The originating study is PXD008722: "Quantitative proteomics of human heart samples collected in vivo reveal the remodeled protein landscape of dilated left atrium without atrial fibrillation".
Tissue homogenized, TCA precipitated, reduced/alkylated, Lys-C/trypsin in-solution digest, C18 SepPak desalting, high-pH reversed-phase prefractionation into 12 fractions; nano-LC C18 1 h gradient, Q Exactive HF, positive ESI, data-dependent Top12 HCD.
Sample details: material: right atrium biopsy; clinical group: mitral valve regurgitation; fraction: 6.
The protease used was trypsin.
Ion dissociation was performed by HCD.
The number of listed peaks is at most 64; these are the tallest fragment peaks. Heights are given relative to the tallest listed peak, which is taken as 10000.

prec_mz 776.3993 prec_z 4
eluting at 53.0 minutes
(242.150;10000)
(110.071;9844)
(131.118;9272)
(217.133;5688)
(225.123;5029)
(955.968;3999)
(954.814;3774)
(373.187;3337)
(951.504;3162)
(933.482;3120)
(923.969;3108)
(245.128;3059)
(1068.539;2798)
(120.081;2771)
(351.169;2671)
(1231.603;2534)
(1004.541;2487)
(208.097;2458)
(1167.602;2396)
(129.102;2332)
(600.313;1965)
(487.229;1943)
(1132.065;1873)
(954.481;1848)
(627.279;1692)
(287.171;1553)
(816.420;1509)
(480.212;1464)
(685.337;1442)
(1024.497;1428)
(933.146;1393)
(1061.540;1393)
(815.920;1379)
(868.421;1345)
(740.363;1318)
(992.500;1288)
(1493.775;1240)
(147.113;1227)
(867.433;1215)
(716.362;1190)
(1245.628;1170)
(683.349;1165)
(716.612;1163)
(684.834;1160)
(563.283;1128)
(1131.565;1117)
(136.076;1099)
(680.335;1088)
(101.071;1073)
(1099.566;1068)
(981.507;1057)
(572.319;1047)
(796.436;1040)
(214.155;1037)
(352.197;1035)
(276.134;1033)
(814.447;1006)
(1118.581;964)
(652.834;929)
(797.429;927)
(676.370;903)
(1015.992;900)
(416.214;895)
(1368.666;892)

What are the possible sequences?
{"IQPFQNLTLHPASSSLHYSLQLFEGM[+15.9949]K": 0.99}

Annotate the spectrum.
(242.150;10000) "b2"
(110.071;9844) "imm(H)"
(131.118;9272) "unknown"
(217.133;5688) "PF-CO internal"
(225.123;5029) "b2-NH3"
(955.968;3999) "y17++"
(954.814;3774) "y25+++ isotope"
(373.187;3337) "QPF internal"
(951.504;3162) "unknown"
(933.482;3120) "unknown"
(923.969;3108) "y17-CH4SO++"
(245.128;3059) "PF internal"
(1068.539;2798) "y9"
(120.081;2771) "imm(F)"
(351.169;2671) "y3"
(1231.603;2534) "y10"
(1004.541;2487) "y9-CH4SO"
(208.097;2458) "unknown"
(1167.602;2396) "y10-CH4SO"
(129.102;2332) "y1-H2O"
(600.313;1965) "PFQNL internal"
(487.229;1943) "PFQN internal"
(1132.065;1873) "y20++ isotope"
(954.481;1848) "y25+++"
(627.279;1692) "y5"
(287.171;1553) "y3-CH4SO"
(816.420;1509) "unknown"
(480.212;1464) "y4"
(685.337;1442) "y11++ isotope"
(1024.497;1428) "y18++"
(933.146;1393) "unknown"
(1061.540;1393) "b19++"
(815.920;1379) "unknown"
(868.421;1345) "y7"
(740.363;1318) "y6"
(992.500;1288) "y18-CH4SO++"
(1493.775;1240) "unknown"
(147.113;1227) "y1"
(867.433;1215) "unknown"
(716.362;1190) "unknown"
(1245.628;1170) "unknown"
(683.349;1165) "unknown"
(716.612;1163) "unknown"
(684.834;1160) "y11++"
(563.283;1128) "y5-CH4SO"
(1131.565;1117) "y20++"
(136.076;1099) "imm(Y)"
(680.335;1088) "unknown"
(101.071;1073) "imm(Q)"
(1099.566;1068) "y20-CH4SO++"
(981.507;1057) "y8"
(572.319;1047) "unknown"
(796.436;1040) "unknown"
(214.155;1037) "a2"
(352.197;1035) "TLH internal"
(276.134;1033) "FQ internal"
(814.447;1006) "unknown"
(1118.581;964) "unknown"
(652.834;929) "y11-CH4SO++"
(797.429;927) "unknown"
(676.370;903) "y6-CH4SO"
(1015.992;900) "y18-NH3++"
(416.214;895) "y4-CH4SO"
(1368.666;892) "y11"

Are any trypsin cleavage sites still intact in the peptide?
Zero.

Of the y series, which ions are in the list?
y1, y3, y4, y5, y6, y7, y8, y9, y10, y11, y17, y18, y20 and y25.